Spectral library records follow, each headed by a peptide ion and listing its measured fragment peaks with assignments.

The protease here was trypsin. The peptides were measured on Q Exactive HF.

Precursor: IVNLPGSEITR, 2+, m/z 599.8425
- 101.071(269)
- 104.016(277)
- 110.071(785)
- 120.080(1193)
- 129.102(706)
- 136.075(391)
- 147.112(318)
- 174.058(302)
- 175.118(1173) "y1"
- 183.112(284)
- 185.164(3149) "a2"
- 192.068(1720)
- 198.086(422)
- 200.138(1354) "NL-CO internal"
- 210.025(527)
- 213.159(2732) "b2"
- 214.118(894) "VN internal"
- 224.040(751)
- 228.133(403) "NL internal"
- 279.082(720)
- 281.079(264)
- 327.202(4932) "b3"
- 371.153(329) "PGSE internal"
- 380.202(1028) "y7 2+"
- 389.249(312) "y3"
- 412.291(348) "a4"
- 440.286(311) "b4"
- 459.267(303)
- 572.351(624)
- 592.306(775)
- 662.345(699) "y6"
- 687.376(638)
- 742.372(456) "y7-NH3"
- 758.414(887)
- 759.397(10000) "y7"
- 761.394(266)
- 872.483(741) "y8"
- 887.457(901)
- 969.495(347) "y9-NH3"
- 986.523(3333) "y9"
Estimated confidence: confident, 99%